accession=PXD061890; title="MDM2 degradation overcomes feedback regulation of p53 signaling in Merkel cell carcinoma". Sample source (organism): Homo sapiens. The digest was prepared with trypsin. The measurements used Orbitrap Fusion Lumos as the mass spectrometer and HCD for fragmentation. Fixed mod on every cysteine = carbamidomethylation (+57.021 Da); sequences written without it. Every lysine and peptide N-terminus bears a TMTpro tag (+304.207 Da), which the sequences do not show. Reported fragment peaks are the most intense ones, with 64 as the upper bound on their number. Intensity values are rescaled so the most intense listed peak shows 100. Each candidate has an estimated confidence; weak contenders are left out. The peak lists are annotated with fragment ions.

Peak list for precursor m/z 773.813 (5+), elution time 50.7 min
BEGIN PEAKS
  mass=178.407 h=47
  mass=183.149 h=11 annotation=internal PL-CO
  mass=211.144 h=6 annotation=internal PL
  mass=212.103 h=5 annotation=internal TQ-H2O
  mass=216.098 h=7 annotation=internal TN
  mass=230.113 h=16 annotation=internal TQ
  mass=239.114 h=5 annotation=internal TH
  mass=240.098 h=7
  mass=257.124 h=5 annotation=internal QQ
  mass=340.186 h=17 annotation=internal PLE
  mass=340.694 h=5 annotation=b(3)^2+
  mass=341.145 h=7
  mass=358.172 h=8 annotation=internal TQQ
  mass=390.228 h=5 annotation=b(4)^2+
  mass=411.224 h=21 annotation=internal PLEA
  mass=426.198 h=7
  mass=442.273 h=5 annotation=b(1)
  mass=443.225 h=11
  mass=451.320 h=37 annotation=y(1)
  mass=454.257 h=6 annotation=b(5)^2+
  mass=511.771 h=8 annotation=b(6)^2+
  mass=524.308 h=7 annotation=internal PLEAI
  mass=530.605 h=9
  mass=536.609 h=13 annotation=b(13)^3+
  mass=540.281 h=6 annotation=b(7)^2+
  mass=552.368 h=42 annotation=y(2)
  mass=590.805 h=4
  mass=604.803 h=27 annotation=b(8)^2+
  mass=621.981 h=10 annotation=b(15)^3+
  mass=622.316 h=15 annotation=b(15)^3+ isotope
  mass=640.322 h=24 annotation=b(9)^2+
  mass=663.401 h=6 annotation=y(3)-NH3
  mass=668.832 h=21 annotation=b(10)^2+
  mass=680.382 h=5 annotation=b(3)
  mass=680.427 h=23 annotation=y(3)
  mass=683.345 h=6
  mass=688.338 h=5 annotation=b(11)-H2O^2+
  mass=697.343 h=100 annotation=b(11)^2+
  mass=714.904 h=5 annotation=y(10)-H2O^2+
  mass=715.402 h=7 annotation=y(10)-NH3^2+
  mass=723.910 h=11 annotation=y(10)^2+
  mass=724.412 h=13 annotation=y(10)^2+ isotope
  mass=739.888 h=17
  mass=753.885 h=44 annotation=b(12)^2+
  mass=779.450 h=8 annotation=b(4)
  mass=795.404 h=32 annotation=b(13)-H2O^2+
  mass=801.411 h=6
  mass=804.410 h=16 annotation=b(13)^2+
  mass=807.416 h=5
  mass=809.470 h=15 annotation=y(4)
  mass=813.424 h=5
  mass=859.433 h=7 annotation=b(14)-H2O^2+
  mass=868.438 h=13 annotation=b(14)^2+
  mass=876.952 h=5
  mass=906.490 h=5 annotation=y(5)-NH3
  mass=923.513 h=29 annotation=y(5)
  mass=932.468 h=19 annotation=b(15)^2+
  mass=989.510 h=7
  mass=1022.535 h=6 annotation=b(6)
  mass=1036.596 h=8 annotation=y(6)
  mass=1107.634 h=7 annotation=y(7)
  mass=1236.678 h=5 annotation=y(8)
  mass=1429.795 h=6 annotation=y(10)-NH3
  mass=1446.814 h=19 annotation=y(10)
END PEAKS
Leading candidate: HTHVQDGEAGGITQQIGATNVPLEAINEQTK (confidence 0.99)
Mods: only the fixed ones; Matched intensity: 84%; From protein: Eukaryotic translation initiation factor 5B (EIF5B, O60841); Organism: Homo sapiens; Neutral mass: 3864.029 Da